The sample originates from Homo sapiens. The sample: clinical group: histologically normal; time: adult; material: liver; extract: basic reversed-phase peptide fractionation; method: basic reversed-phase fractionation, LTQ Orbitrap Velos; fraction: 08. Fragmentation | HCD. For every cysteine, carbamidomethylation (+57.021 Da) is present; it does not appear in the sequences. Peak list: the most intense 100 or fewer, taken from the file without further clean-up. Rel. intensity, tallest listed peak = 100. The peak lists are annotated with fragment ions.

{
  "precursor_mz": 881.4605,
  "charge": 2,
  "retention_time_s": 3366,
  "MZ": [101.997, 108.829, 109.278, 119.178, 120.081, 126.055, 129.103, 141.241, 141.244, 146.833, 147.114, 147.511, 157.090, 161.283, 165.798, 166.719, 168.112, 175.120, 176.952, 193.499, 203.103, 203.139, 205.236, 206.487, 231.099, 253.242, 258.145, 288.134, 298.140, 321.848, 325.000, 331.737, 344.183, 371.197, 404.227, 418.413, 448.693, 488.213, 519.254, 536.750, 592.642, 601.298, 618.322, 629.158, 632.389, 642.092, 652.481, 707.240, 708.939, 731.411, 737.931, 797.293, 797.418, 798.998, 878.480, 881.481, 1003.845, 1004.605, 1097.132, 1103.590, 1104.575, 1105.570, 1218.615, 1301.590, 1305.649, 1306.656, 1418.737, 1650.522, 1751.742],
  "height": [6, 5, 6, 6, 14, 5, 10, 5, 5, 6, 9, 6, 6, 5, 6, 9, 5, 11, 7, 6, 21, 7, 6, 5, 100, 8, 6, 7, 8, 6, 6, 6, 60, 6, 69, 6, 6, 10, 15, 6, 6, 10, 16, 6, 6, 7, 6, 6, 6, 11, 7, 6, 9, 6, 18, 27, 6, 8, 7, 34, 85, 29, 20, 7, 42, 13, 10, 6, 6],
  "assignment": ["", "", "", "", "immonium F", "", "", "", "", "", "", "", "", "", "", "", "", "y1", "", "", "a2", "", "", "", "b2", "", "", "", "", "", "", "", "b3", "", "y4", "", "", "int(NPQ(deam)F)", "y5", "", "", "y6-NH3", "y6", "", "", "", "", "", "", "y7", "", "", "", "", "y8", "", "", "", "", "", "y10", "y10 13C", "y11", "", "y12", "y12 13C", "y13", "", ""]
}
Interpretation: TELLSNPQ(deam)FIVDGATR, probability 80% or TELLSN(deam)PQFIVDGATR, probability 20%
These differ only in where the modification sits.
Precursor neutral mass: 1760.906 Da